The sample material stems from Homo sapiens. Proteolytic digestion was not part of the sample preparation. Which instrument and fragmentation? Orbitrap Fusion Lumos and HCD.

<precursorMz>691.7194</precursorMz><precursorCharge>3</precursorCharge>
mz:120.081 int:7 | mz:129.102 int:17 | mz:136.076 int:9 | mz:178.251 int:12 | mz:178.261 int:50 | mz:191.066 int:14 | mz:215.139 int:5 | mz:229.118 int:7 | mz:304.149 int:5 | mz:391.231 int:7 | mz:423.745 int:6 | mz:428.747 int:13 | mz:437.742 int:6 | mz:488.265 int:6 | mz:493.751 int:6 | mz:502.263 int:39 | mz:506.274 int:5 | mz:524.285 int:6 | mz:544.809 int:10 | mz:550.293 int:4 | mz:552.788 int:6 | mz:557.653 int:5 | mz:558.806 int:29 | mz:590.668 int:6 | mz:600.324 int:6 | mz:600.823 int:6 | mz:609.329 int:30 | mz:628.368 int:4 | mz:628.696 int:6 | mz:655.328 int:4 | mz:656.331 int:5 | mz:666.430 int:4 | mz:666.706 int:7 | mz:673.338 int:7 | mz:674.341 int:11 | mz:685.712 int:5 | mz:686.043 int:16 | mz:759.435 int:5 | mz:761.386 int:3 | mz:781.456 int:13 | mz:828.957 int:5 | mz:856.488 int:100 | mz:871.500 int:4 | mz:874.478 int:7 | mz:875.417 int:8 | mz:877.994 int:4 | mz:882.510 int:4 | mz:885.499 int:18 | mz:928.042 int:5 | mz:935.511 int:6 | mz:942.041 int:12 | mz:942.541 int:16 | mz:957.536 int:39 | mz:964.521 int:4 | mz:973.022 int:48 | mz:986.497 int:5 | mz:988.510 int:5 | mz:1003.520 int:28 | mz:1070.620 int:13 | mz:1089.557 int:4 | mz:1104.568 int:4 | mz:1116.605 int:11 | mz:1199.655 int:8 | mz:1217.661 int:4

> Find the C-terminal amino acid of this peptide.
Glycine, G.

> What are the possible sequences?
KPERSYLEITPSRVILDG (99%)

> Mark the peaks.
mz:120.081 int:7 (?) | mz:129.102 int:17 (?) | mz:136.076 int:9 (immonium Y) | mz:178.251 int:12 (?) | mz:178.261 int:50 (?) | mz:191.066 int:14 (y2) | mz:215.139 int:5 (int. IT) | mz:229.118 int:7 (int. LD) | mz:304.149 int:5 (y3) | mz:391.231 int:7 (?) | mz:423.745 int:6 (?) | mz:428.747 int:13 (y8(2+)) | mz:437.742 int:6 (b7(2+)) | mz:488.265 int:6 (?) | mz:493.751 int:6 (b8-17(2+)) | mz:502.263 int:39 (b8(2+)) | mz:506.274 int:5 (?) | mz:524.285 int:6 (?) | mz:544.809 int:10 (?) | mz:550.293 int:4 (b9-17(2+)) | mz:552.788 int:6 (?) | mz:557.653 int:5 (?) | mz:558.806 int:29 (b9(2+)) | mz:590.668 int:6 (?) | mz:600.324 int:6 (?) | mz:600.823 int:6 (?) | mz:609.329 int:30 (b10(2+)) | mz:628.368 int:4 (?) | mz:628.696 int:6 (?) | mz:655.328 int:4 (?) | mz:656.331 int:5 (?) | mz:666.430 int:4 (int. PSRVIL) | mz:666.706 int:7 (?) | mz:673.338 int:7 (?) | mz:674.341 int:11 (?) | mz:685.712 int:5 (precursor-18(3+)) | mz:686.043 int:16 (precursor-17(3+)) | mz:759.435 int:5 (y7) | mz:761.386 int:3 (b6) | mz:781.456 int:13 (?) | mz:828.957 int:5 (b14(2+)) | mz:856.488 int:100 (y8) | mz:871.500 int:4 (?) | mz:874.478 int:7 (b7) | mz:875.417 int:8 (?) | mz:877.994 int:4 (?) | mz:882.510 int:4 (?) | mz:885.499 int:18 (b15(2+)) | mz:928.042 int:5 (?) | mz:935.511 int:6 (?) | mz:942.041 int:12 (b16(2+)) | mz:942.541 int:16 (b16(2+)+i) | mz:957.536 int:39 (y9) | mz:964.521 int:4 (?) | mz:973.022 int:48 (y17(2+)) | mz:986.497 int:5 (b8-17) | mz:988.510 int:5 (?) | mz:1003.520 int:28 (b8) | mz:1070.620 int:13 (y10) | mz:1089.557 int:4 (?) | mz:1104.568 int:4 (?) | mz:1116.605 int:11 (b9) | mz:1199.655 int:8 (y11) | mz:1217.661 int:4 (b10)